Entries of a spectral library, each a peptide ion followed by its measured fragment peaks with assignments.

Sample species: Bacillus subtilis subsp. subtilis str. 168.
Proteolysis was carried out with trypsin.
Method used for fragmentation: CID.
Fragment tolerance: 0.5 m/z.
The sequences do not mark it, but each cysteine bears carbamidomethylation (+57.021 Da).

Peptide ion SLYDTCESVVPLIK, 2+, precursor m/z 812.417
371.3 : 3
383.0 : 5
424.3 : 5
442.3 : 7
469.4 : 5
470.4 : 40 y(4)
485.4 : 3
496.4 : 5
512.3 : 5
513.3 : 5
541.3 : 6
549.1 : 5
550.3 : 4
552.4 : 5
553.3 : 10
555.3 : 6
569.4 : 12 y(5)
570.3 : 9
571.5 : 4
580.4 : 5 b(5)
583.3 : 3
598.5 : 4
611.4 : 4
612.5 : 6
624.4 : 8
642.4 : 25
648.3 : 3
653.4 : 4
654.5 : 5
663.4 : 4
664.6 : 5
666.4 : 9
668.5 : 5 y(6)
673.1 : 15
673.9 : 5
677.2 : 4
680.5 : 5
681.4 : 13
682.5 : 3
683.5 : 4
684.4 : 8
699.4 : 18
703.4 : 6
711.4 : 6
712.4 : 11 a(6) or y(12)²⁺
724.7 : 3
726.5 : 3
727.7 : 5
733.6 : 4
745.4 : 4
746.3 : 4
748.5 : 7
749.6 : 4
755.5 : 9 y(7)
758.5 : 3
766.6 : 6
767.5 : 5
768.5 : 4
776.5 : 16
777.4 : 4
778.5 : 3
784.6 : 19
791.6 : 4
794.5 : 100
795.4 : 5
798.3 : 3
803.1 : 23
869.3 : 4
884.6 : 5 y(8)
896.6 : 4
897.6 : 4
898.4 : 4
940.5 : 7
957.4 : 4
1010.8 : 4
1011.6 : 12
1012.6 : 14
1013.5 : 3
1019.6 : 5
1024.6 : 4
1037.6 : 5
1044.7 : 10 y(9)
1055.6 : 4 b(9)
1069.7 : 14
1110.7 : 8
1111.7 : 13
1136.6 : 15 b(10)-H2O
1145.8 : 7
1154.1 : 4
1154.7 : 21
1160.7 : 4
1182.7 : 5
1240.6 : 9
1260.7 : 6 y(11)
1311.8 : 6
1344.8 : 9
1345.8 : 8
1405.8 : 5 y(12)-H2O
1476.9 : 4
1477.8 : 9 b(13)
Probability correct: 99%

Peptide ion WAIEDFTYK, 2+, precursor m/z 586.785
184.2 : 1
185.1 : 2
213.0 : 4
229.5 : 1
230.1 : 12 a(2)
241.1 : 6 b(2)-NH3
258.0 : 28 b(2)
300.1 : 1
310.2 : 9 y(2)
326.3 : 5
354.2 : 1
358.1 : 2
371.2 : 10 b(3)
375.3 : 2
411.3 : 12 y(3)
455.3 : 5
457.0 : 2
458.3 : 2 y(7)²⁺
472.2 : 1
475.2 : 1
483.2 : 3
485.2 : 1
490.6 : 2
500.3 : 2
507.3 : 1
509.2 : 1
512.2 : 1
514.0 : 2
515.4 : 1
521.0 : 2
529.5 : 2
530.3 : 1
532.5 : 3
535.4 : 1
542.5 : 2
546.6 : 1
551.6 : 2
554.4 : 1
555.6 : 2
558.3 : 14 y(4)
564.4 : 7
565.4 : 1
566.4 : 2
568.4 : 5
569.3 : 12
570.4 : 4
571.6 : 2
574.4 : 3
575.2 : 3
578.2 : 33 prec-H2O²⁺
578.8 : 3
597.6 : 2
598.3 : 6
615.3 : 2 b(5)
653.6 : 1
666.4 : 2
668.5 : 1
673.4 : 18 y(5)
674.1 : 2
680.4 : 1
727.2 : 1
737.7 : 2
741.4 : 2
744.8 : 3
745.4 : 5
756.1 : 1
757.2 : 1
758.4 : 3
762.7 : 2
764.6 : 1
766.6 : 1
771.0 : 2
773.8 : 2
784.5 : 3
786.5 : 1
793.8 : 4
801.3 : 1
802.4 : 53 y(6)
803.4 : 3 y(6) 13C
804.7 : 1
806.4 : 1
822.4 : 1
828.4 : 2
845.8 : 3
846.5 : 5
872.5 : 1
873.5 : 1
896.7 : 1
897.5 : 2
913.7 : 1
915.5 : 100 y(7)
916.6 : 3 y(7) 13C
986.5 : 17 y(8)
987.7 : 2 y(8) 13C
991.5 : 5
1009.5 : 1
1024.5 : 2
1026.6 : 2
1041.7 : 3
1042.6 : 4
Probability correct: 99%

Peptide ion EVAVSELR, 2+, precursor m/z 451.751
147.2 : 2
175.1 : 3 y(1)
183.1 : 4
197.2 : 2
200.1 : 2
201.2 : 3 a(2)
211.2 : 2
215.2 : 2
225.2 : 2
228.3 : 2
229.1 : 6 b(2)
242.4 : 1
243.2 : 3
247.2 : 2
254.2 : 2
260.3 : 3
277.2 : 1
282.1 : 4 b(3)-H2O
288.3 : 8 y(2)
296.2 : 3
299.3 : 2
300.2 : 2 b(3)
304.1 : 2
317.2 : 2
324.3 : 12
329.6 : 3
330.8 : 9
337.7 : 3
353.2 : 19
359.8 : 2
364.3 : 2
373.4 : 2
381.2 : 43 b(4)-H2O
384.1 : 2
386.2 : 2
388.1 : 2
389.4 : 2
392.9 : 3
394.0 : 2
397.4 : 3
398.5 : 1
399.4 : 6
417.3 : 8 y(3)
420.5 : 2
422.6 : 1
425.1 : 6
429.7 : 4
432.3 : 12
433.7 : 16
434.3 : 6
436.6 : 2
439.6 : 2
441.5 : 2
442.7 : 74 prec-H2O²⁺
444.2 : 5
445.3 : 8
446.5 : 2
456.4 : 3
457.3 : 4
458.4 : 2
468.4 : 6 b(5)-H2O
477.3 : 6
486.3 : 2
504.3 : 100 y(4)
516.5 : 2
540.4 : 2
543.4 : 2
561.3 : 19
569.2 : 2
570.4 : 2
571.5 : 2
576.5 : 2
585.2 : 2
597.3 : 3 b(6)-H2O
601.5 : 1
602.5 : 3
603.4 : 11 y(5)
604.3 : 3 y(5) 13C
614.3 : 1
615.5 : 2
617.6 : 2
619.8 : 2
641.5 : 6
642.6 : 7
655.5 : 6
656.6 : 2
660.5 : 16
669.5 : 2
674.5 : 16 y(6)
687.5 : 6
689.5 : 6
702.6 : 2
710.4 : 2 b(7)-H2O
717.5 : 2
753.6 : 1
754.6 : 6
755.6 : 6
784.6 : 8
785.7 : 1
788.5 : 2
Probability correct: 98%

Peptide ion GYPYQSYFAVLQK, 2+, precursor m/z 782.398
261.2 : 1
355.4 : 1
388.3 : 3 y(3)
389.3 : 3
470.3 : 3
471.4 : 1
487.4 : 5 y(4)
511.3 : 2
528.4 : 3
558.4 : 2
582.4 : 2
595.6 : 2
599.3 : 1
603.6 : 2
607.7 : 1
609.4 : 2
616.7 : 1
619.7 : 1
624.2 : 1
633.5 : 4
634.8 : 2
638.6 : 2
643.2 : 2
644.1 : 2
645.8 : 1
651.1 : 2
652.5 : 11
653.3 : 1
658.2 : 2
659.5 : 6
660.5 : 3
663.6 : 6
666.8 : 2
672.5 : 100 y(11)²⁺
681.2 : 6
685.5 : 1
693.9 : 2
696.3 : 2 b(6)
699.1 : 2
702.6 : 6
704.5 : 6
705.6 : 6 y(6)
707.7 : 9
708.4 : 4
716.7 : 26
717.4 : 1
727.4 : 1
728.4 : 1
730.3 : 11
731.6 : 3
746.9 : 2
764.3 : 4
765.1 : 1
773.1 : 7
833.5 : 10
834.6 : 5
841.6 : 1
859.5 : 5 b(7)
860.6 : 1 b(7) 13C
868.7 : 4 y(7)
904.6 : 7
905.6 : 3
930.7 : 3
946.5 : 2
949.5 : 1
955.6 : 11 y(8)
956.6 : 1 y(8) 13C
961.5 : 2
962.6 : 2
989.8 : 2
999.0 : 3
1001.9 : 1
1004.6 : 3
1005.7 : 3
1034.1 : 1
1059.7 : 2
1066.8 : 1
1076.7 : 3
1077.6 : 5 b(9)
1083.7 : 6 y(9)
1093.7 : 3
1094.7 : 2
1118.7 : 2
1173.8 : 1
1174.7 : 1
1175.7 : 1
1176.7 : 5 b(10)
1190.7 : 6
1191.8 : 2
1208.7 : 2
1246.8 : 2
1286.8 : 2
1302.9 : 2
1303.8 : 14
1304.9 : 6
1343.9 : 4 y(11)
1360.8 : 3
1361.9 : 3
1417.8 : 2
1432.7 : 1
Probability correct: 99%

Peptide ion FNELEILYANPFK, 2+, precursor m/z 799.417
262.1 : 14 b(2)
333.2 : 24
391.3 : 34 y(3) or b(3)
498.4 : 12
504.4 : 15 b(4)
505.4 : 75 y(4)
515.3 : 24
516.3 : 17
533.1 : 16
576.4 : 38 y(5)
589.5 : 15
617.6 : 16
625.0 : 15
627.5 : 13
629.5 : 13
632.4 : 14
633.4 : 16 b(5)
634.4 : 26
635.4 : 16
650.5 : 16
651.6 : 26
653.4 : 13
668.5 : 26
683.2 : 13
684.6 : 24
686.5 : 18
690.1 : 24
692.8 : 16
694.4 : 16
699.0 : 19
700.5 : 13
701.6 : 20
707.1 : 14
710.4 : 14
711.6 : 12
728.1 : 14
729.3 : 23 b(6)-NH3
732.7 : 17
733.9 : 14
739.4 : 99 y(6)
740.7 : 12
746.3 : 31 b(6)
752.4 : 13
754.7 : 13
755.6 : 29
757.9 : 23
763.8 : 20
764.6 : 14
771.7 : 27
772.8 : 12
773.5 : 21
777.0 : 15
778.2 : 27
779.8 : 13
781.3 : 100
782.3 : 44
783.2 : 15
784.5 : 13
785.3 : 12
787.1 : 37
789.9 : 28
790.7 : 41 prec-H2O²⁺
821.8 : 15
835.8 : 17
842.6 : 28
849.4 : 14
852.4 : 66 y(7)
858.7 : 13
859.6 : 25 b(7)
893.6 : 19
894.6 : 24
900.8 : 19
921.7 : 14
929.8 : 12
934.6 : 13
938.1 : 17
950.6 : 16
951.6 : 70
952.6 : 33
960.1 : 14
960.9 : 20
965.7 : 63 y(8)
977.5 : 12
988.9 : 13
1003.0 : 14
1022.6 : 14 b(8)
1034.2 : 13
1051.8 : 17
1058.6 : 19
1060.8 : 24
1064.7 : 18
1076.7 : 18
1093.6 : 53 b(9)
1094.7 : 41
1124.8 : 12
1151.8 : 39
1152.7 : 33
1207.9 : 25 y(10)
1264.6 : 17
1338.9 : 12
Probability correct: 99%

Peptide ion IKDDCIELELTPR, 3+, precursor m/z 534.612
175.1 : 2 y(1)
215.1 : 2
242.4 : 4 b(2)
243.4 : 5
272.2 : 21 y(2)
290.4 : 2
326.3 : 2
327.5 : 2
329.3 : 3 a(3)
354.2 : 1
355.7 : 4
356.4 : 2
359.2 : 9
364.8 : 22
372.3 : 2
373.3 : 62 y(3)
405.1 : 2
405.8 : 4
411.3 : 4
413.3 : 3
415.3 : 2
420.1 : 2
420.9 : 2
423.9 : 7
428.7 : 3
429.4 : 8
437.7 : 23 b(7)²⁺
439.6 : 3
442.5 : 2
467.9 : 2
468.5 : 8
469.4 : 2
472.1 : 2
480.5 : 11
484.5 : 3
485.5 : 4
486.4 : 76 y(4)
487.4 : 6 y(4) 13C
493.7 : 3
494.4 : 26 b(8)²⁺
500.0 : 2
502.3 : 3
504.4 : 3
505.9 : 3
513.6 : 3
522.6 : 11
540.8 : 2
544.9 : 7
549.8 : 8
550.8 : 2
558.7 : 45 b(9)²⁺
559.4 : 8
569.9 : 3
597.4 : 15 y(5)-H2O
598.4 : 4
601.5 : 11
606.5 : 6
615.4 : 100 y(5)
616.6 : 6 y(5) 13C
618.4 : 2
632.3 : 5 b(5)
633.2 : 6
642.6 : 2
652.5 : 2
654.5 : 2
655.4 : 5
656.9 : 8
665.9 : 11 b(11)²⁺
666.7 : 2
672.0 : 4
680.1 : 2
681.1 : 4
685.5 : 1
699.6 : 3
710.6 : 10
728.5 : 28 y(6)
729.5 : 4 y(6) 13C
743.9 : 2
745.4 : 13 b(6)
746.5 : 10
761.3 : 9
769.6 : 3
770.5 : 6
771.4 : 2
839.6 : 4
841.4 : 2
857.7 : 3 y(7)
859.4 : 11
874.5 : 39 b(7)
875.5 : 9 b(7) 13C
882.6 : 2
883.5 : 6
894.5 : 2
986.9 : 2
987.7 : 11 b(8)
988.6 : 5 b(8) 13C
1003.7 : 12
1004.6 : 1
1101.5 : 3
1116.7 : 12 b(9)
Probability correct: 90%
Lower-ranked matches: IKDDCLELELTPR (10%)